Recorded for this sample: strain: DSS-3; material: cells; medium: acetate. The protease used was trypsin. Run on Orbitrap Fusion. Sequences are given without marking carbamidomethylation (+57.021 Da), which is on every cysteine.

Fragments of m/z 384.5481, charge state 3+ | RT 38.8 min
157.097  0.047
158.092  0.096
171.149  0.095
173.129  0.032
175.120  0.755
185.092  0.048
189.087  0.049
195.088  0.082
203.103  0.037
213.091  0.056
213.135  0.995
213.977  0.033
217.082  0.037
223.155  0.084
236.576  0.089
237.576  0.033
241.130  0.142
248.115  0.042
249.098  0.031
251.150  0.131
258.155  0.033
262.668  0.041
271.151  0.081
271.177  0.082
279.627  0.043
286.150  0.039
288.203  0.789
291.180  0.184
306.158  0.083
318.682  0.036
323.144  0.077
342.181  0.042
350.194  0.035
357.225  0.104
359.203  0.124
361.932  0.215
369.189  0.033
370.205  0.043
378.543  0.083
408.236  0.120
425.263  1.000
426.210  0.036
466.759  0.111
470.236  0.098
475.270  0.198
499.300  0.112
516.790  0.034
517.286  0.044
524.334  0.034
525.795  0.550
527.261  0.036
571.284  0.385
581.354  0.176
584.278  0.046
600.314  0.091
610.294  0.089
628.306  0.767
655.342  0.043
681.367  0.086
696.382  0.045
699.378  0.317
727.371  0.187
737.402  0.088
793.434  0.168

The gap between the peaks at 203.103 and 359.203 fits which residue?
The two peaks differ by 156.100; this matches arginine (R), residue mass 156.101.

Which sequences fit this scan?
TTRPDGVHLR, 99%

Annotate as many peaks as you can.
175.120 (y1); 288.203 (y2); 425.263 (y3); 213.135 (y3²⁺); 524.334 (y4); 262.668 (y4²⁺); 581.354 (y5); 291.180 (y5²⁺); 696.382 (y6); 793.434 (y7); 475.270 (y8²⁺); 525.795 (y9²⁺); 203.103 (b2); 359.203 (b3); 571.284 (b5); 628.306 (b6); 727.371 (b7); 158.092 (y1-NH3); 271.177 (y2-NH3); 408.236 (y3-NH3); 466.759 (y8-NH3²⁺); 516.790 (y9-H2O²⁺); 517.286 (y9-NH3²⁺); 185.092 (b2-H2O); 342.181 (b3-NH3); 610.294 (b6-H2O); 600.314 (a6); 699.378 (a7); 378.543 (prec-H2O³⁺); 157.097 (internal-GV); 223.155 (internal-HL-CO); 251.150 (internal-HL); 258.155 (internal-TR); 369.189 (internal-RPD); 426.210 (internal-RPDG); 470.236 (internal-TRPD)

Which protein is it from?
ATPase AAA-type core domain-containing protein (SPO3323, Q5LN89, Ruegeria pomeroyi), residues 69 to 78.

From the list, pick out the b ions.
b2, b3, b5, b6 and b7.

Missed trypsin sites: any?
Missed cleavages: none.

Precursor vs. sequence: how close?
That is an error of +1.5 ppm, since the calculated m/z is 384.5475.